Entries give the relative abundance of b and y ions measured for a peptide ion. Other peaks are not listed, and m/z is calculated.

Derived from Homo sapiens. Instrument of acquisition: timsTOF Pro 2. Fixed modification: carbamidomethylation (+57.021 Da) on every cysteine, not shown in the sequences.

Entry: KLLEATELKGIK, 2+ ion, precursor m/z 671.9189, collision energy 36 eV
555.350;83 "b(5)+"
558.397;75 "y(5)+"
656.398;51 "b(6)+"
788.488;24 "y(7)+"
859.525;49 "y(8)+"
898.524;100 "b(8)+"
1083.641;21 "b(10)+"
1101.651;30 "y(10)+"
1196.725;59 "b(11)+"
1214.735;23 "y(11)+"

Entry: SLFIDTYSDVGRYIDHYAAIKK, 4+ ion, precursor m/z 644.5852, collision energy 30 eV
348.192;63 "b(3)+"
461.276;58 "b(4)+"
473.261;85 "y(8)++"
529.803;100 "y(9)++"
530.366;98 "y(5)+"
576.303;81 "b(5)+"
611.335;17 "y(10)++"
689.385;8 "y(11)++"
693.429;52 "y(6)+"
717.896;72 "y(12)++"
767.430;35 "y(13)++"
830.488;45 "y(7)+"
868.460;66 "y(15)++"
945.515;65 "y(8)+"
949.992;82 "y(16)++"
1000.515;82 "y(17)++"
1058.029;73 "y(18)++"
1114.571;95 "y(19)++"

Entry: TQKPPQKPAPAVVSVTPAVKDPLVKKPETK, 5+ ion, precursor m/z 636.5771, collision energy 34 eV
230.114;100 "b(2)+"
358.208;8 "b(3)+"
377.203;58 "y(3)+"
455.261;52 "b(4)+"
471.803;8 "y(8)++"
474.256;53 "y(4)+"
520.329;69 "y(9)++"
552.314;52 "b(5)+"
572.827;92 "b(11)++"
577.843;66 "y(10)++"
602.351;18 "y(5)+"
622.362;86 "b(12)++"
641.890;87 "y(11)++"
671.896;61 "b(13)++"
680.373;47 "b(6)+"
691.424;48 "y(12)++"
715.412;83 "b(14)++"
726.943;82 "y(13)++"
730.446;62 "y(6)+"
764.946;42 "b(15)++"
775.469;96 "y(14)++"
808.468;64 "b(7)+"
825.993;94 "y(15)++"
829.514;66 "y(7)+"
875.527;55 "y(16)++"
899.515;85 "b(18)++"
919.043;66 "y(17)++"
968.578;74 "y(18)++"
976.557;39 "b(9)+"
1018.112;8 "y(19)++"
1039.651;51 "y(9)+"
1053.630;58 "y(20)++"
1073.610;58 "b(10)+"
1144.647;53 "b(11)+"
1154.678;29 "y(10)+"
1243.716;90 "b(12)+"
1282.773;79 "y(11)+"
1381.841;27 "y(12)+"
1429.816;17 "b(14)+"

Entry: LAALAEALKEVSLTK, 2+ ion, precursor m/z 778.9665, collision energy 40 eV
248.160;100 "y(2)+"
256.166;58 "b(3)+"
361.245;37 "y(3)+"
369.250;54 "b(4)+"
440.287;65 "b(5)+"
448.277;59 "y(4)+"
547.345;43 "y(5)+"
569.329;55 "b(6)+"
640.366;52 "b(7)+"
676.388;47 "y(6)+"
753.451;32 "b(8)+"
804.483;32 "y(7)+"
917.567;43 "y(8)+"
988.604;34 "y(9)+"
1109.656;29 "b(11)+"
1117.646;36 "y(10)+"
1188.683;58 "y(11)+"
1372.805;59 "y(13)+"
1410.820;42 "b(14)+"

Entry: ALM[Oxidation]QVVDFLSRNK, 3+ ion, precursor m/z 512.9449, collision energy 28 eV
460.222;100 "b(4)+"
504.289;36 "y(4)+"
617.373;54 "y(5)+"
676.853;88 "y(11)++"
733.395;70 "y(12)++"
879.468;39 "y(7)+"
978.537;43 "y(8)+"
1077.605;62 "y(9)+"
1120.571;30 "b(10)+"

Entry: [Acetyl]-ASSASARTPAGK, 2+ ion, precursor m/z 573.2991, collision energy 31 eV
446.188;93 "b(5)+"
629.373;100 "y(6)+"
774.374;69 "b(8)+"
787.442;86 "y(8)+"
858.479;60 "y(9)+"
942.464;81 "b(10)+"
1032.543;69 "y(11)+"

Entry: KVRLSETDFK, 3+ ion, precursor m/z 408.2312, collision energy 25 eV
294.181;92 "y(2)+"
384.272;46 "b(3)+"
465.256;61 "b(8)++"
498.261;89 "y(8)++"
510.256;66 "y(4)+"
547.796;100 "y(9)++"
639.298;24 "y(5)+"
713.430;50 "b(6)+"
929.505;33 "b(8)+"

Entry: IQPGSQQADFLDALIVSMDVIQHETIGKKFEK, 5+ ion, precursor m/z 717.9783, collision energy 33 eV
242.150;50 "b(2)+"
423.224;65 "y(3)+"
483.256;55 "b(5)+"
551.319;57 "y(4)+"
608.838;77 "y(10)++"
611.315;41 "b(6)+"
729.409;49 "y(12)++"
736.435;6 "y(6)+"
739.373;39 "b(7)+"
778.943;44 "y(13)++"
810.410;14 "b(8)+"
836.457;43 "y(14)++"
901.977;41 "y(15)++"
925.437;48 "b(9)+"
945.493;47 "y(16)++"
950.567;40 "y(8)+"
995.027;100 "y(17)++"
1051.569;59 "y(18)++"
1072.506;45 "b(10)+"
1079.609;29 "y(9)+"
1108.111;38 "y(19)++"
1143.630;45 "y(20)++"
1201.143;70 "y(21)++"
1216.668;49 "y(10)+"
1257.685;33 "y(22)++"
1371.654;13 "b(13)+"

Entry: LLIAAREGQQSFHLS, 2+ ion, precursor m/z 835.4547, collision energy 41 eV
356.193;74 "y(3)+"
590.293;100 "y(5)+"
718.352;58 "y(6)+"
767.477;50 "b(7)+"
952.557;10 "b(9)+"
1259.613;41 "y(11)+"
1314.716;8 "b(12)+"

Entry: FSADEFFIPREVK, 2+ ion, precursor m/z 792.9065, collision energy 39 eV
421.172;50 "b(4)+"
531.325;50 "y(4)+"
550.214;50 "b(5)+"
628.378;100 "y(5)+"
697.283;52 "b(6)+"
741.462;71 "y(6)+"
844.351;35 "b(7)+"
888.530;24 "y(7)+"
957.435;31 "b(8)+"
1035.599;24 "y(8)+"
1054.488;19 "b(9)+"
1164.641;50 "y(9)+"
1210.589;11 "b(10)+"
1279.668;12 "y(10)+"
1350.705;13 "y(11)+"

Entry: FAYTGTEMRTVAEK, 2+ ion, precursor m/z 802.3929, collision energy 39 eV
347.193;96 "y(3)+"
382.176;100 "b(3)+"
483.224;71 "b(4)+"
641.293;63 "b(6)+"
834.450;76 "y(7)+"
963.493;39 "y(8)+"
1064.541;86 "y(9)+"
1121.562;31 "y(10)+"
1158.525;49 "b(10)+"
1222.610;57 "y(11)+"
1257.593;42 "b(11)+"
1385.673;30 "y(12)+"
1457.673;21 "b(13)+"